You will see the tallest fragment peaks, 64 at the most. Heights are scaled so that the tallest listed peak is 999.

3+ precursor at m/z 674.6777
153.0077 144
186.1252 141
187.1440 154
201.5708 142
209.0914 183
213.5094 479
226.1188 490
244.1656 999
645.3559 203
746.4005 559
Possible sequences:
#1 DKGTGKEQSMTITGGSSLPK (uncertain, 60%)
#2 something unlisted (uncertain, 40%)
Annotated peaks: [(186.1252, "int. KG"), (226.1188, "b2-18"), (244.1656, "y2"), (645.3559, "y7"), (746.4005, "y8")]

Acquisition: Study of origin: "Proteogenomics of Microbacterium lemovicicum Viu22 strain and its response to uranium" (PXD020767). The sample analysed here came from Microbacterium sp. LEw-1055. Conditions of this sample: strain: Viu22. The proteins were cleaved with trypsin. Acquisition instrument: Q Exactive HF.